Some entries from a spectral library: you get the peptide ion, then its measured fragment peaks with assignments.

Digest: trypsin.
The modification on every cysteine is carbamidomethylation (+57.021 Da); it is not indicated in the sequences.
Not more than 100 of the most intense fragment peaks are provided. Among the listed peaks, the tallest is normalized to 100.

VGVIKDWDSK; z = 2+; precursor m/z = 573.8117
ion at 84.081, 15 (imm K-NH3);
ion at 86.097, 67 (imm L/I);
ion at 101.071, 2;
ion at 104.053, 4;
ion at 110.072, 11;
ion at 112.087, 4;
ion at 120.081, 100;
ion at 129.102, 42 (a2+);
ion at 130.086, 8 (y1-NH3+);
ion at 136.076, 11;
ion at 147.112, 18 (y1+);
ion at 150.054, 5;
ion at 151.062, 4;
ion at 157.097, 12 (b2+);
ion at 171.112, 5;
ion at 171.149, 15;
ion at 175.119, 25;
ion at 185.091, 6;
ion at 185.164, 21;
ion at 189.086, 9;
ion at 199.143, 6;
ion at 199.180, 11;
ion at 201.123, 5;
ion at 211.143, 5;
ion at 213.158, 6;
ion at 214.053, 11;
ion at 216.134, 4 (y2-H2O+);
ion at 217.080, 5;
ion at 219.149, 100;
ion at 234.145, 46 (y2+);
ion at 237.122, 4;
ion at 242.185, 5;
ion at 247.143, 21;
ion at 249.090, 17;
ion at 256.165, 20 (b3+);
ion at 303.175, 5;
ion at 335.156, 16;
ion at 341.254, 5 (int. VIK);
ion at 362.168, 8;
ion at 367.135, 5;
ion at 375.155, 7;
ion at 383.663, 6;
ion at 392.178, 13;
ion at 392.679, 19;
ion at 393.174, 4;
ion at 417.220, 25;
ion at 432.172, 4;
ion at 432.667, 5;
ion at 441.178, 15;
ion at 441.681, 16;
ion at 446.227, 4 (y7++);
ion at 449.692, 23;
ion at 450.193, 33;
ion at 476.206, 4;
ion at 490.714, 6;
ion at 491.213, 9;
ion at 495.763, 5 (y8++);
ion at 499.226, 12;
ion at 499.727, 25;
ion at 504.712, 6;
ion at 505.208, 10;
ion at 524.277, 19 (y9++);
ion at 532.245, 30;
ion at 535.250, 9 (y4+);
ion at 545.230, 4 (int. KDWD);
ion at 555.738, 5;
ion at 556.238, 7;
ion at 564.251, 12;
ion at 564.746, 34;
ion at 565.226, 7;
ion at 566.306, 4;
ion at 571.299, 4;
ion at 585.274, 4;
ion at 590.322, 4;
ion at 612.368, 4 (b6+);
ion at 636.344, 6;
ion at 650.274, 11 (y5+);
ion at 669.303, 17;
ion at 670.306, 17;
ion at 718.320, 5;
ion at 724.245, 5;
ion at 745.881, 11;
ion at 778.373, 17 (y6+);
ion at 779.366, 7;
ion at 783.350, 17;
ion at 796.379, 7;
ion at 797.376, 13;
ion at 802.410, 4;
ion at 881.352, 9;
ion at 891.457, 15 (y7+);
ion at 895.438, 5;
ion at 896.450, 14 (b8-NH3+);
ion at 897.450, 14 (b8-NH3+ M+1);
ion at 898.373, 36;
ion at 899.376, 48;
ion at 913.482, 11 (b8+);
ion at 914.470, 6;
ion at 934.413, 12;
ion at 998.426, 4;
ion at 1047.526, 5
P(correct): 99%

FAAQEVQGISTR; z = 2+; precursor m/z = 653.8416
ion at 101.071, 23 (imm Q);
ion at 102.056, 9 (imm E);
ion at 104.053, 24;
ion at 110.072, 23;
ion at 120.081, 74 (imm F);
ion at 129.102, 100;
ion at 130.086, 17;
ion at 133.044, 7;
ion at 136.076, 98;
ion at 143.082, 7;
ion at 143.118, 9;
ion at 147.113, 32;
ion at 157.134, 7;
ion at 159.093, 9;
ion at 169.135, 8;
ion at 171.113, 10;
ion at 173.093, 9;
ion at 173.129, 12;
ion at 175.119, 46 (y1+);
ion at 183.077, 17;
ion at 185.129, 7;
ion at 185.165, 17;
ion at 186.124, 6;
ion at 187.144, 7;
ion at 191.086, 13;
ion at 191.118, 48 (a2+);
ion at 200.103, 38;
ion at 200.139, 16;
ion at 201.123, 14;
ion at 207.113, 23;
ion at 213.160, 9;
ion at 215.139, 11;
ion at 219.081, 10;
ion at 219.113, 87 (b2+);
ion at 228.134, 13;
ion at 229.118, 6;
ion at 233.133, 9;
ion at 235.108, 27;
ion at 237.123, 15;
ion at 240.136, 8;
ion at 247.109, 7;
ion at 248.070, 9;
ion at 249.161, 15;
ion at 256.131, 7;
ion at 258.109, 9;
ion at 265.119, 11;
ion at 268.164, 11;
ion at 271.142, 11 (int. AAQ);
ion at 290.149, 20 (b3+);
ion at 306.147, 8;
ion at 307.176, 12;
ion at 310.179, 6;
ion at 329.145, 20 (int. AQE);
ion at 340.154, 7;
ion at 357.178, 10 (int. QEV);
ion at 363.198, 45 (y3+);
ion at 364.135, 6;
ion at 392.739, 7;
ion at 400.182, 7 (int. AAQE);
ion at 418.213, 8 (b4+);
ion at 461.244, 11;
ion at 467.225, 6;
ion at 476.286, 6 (y4+);
ion at 500.263, 26 (y9-H2O++);
ion at 527.274, 11;
ion at 533.305, 57 (y5+);
ion at 544.276, 8;
ion at 547.258, 10 (b5+);
ion at 566.298, 9;
ion at 602.362, 7;
ion at 636.311, 8;
ion at 644.336, 15 (y6-NH3+);
ion at 661.362, 77 (y6+);
ion at 695.336, 12;
ion at 760.430, 68 (y7+);
ion at 774.451, 10;
ion at 784.468, 54;
ion at 790.418, 7;
ion at 824.377, 14;
ion at 825.400, 8;
ion at 833.464, 7;
ion at 861.457, 8;
ion at 872.456, 6 (y8-NH3+);
ion at 889.472, 84 (y8+);
ion at 913.520, 7;
ion at 925.426, 25;
ion at 934.487, 10;
ion at 960.523, 7;
ion at 997.559, 7;
ion at 1000.527, 27;
ion at 1001.549, 9;
ion at 1017.534, 31 (y9+);
ion at 1021.510, 16;
ion at 1022.534, 7;
ion at 1032.512, 9;
ion at 1071.573, 18;
ion at 1088.561, 42 (y10+);
ion at 1159.615, 9 (y11+);
ion at 1175.506, 14;
ion at 1176.546, 9
P(correct): 99%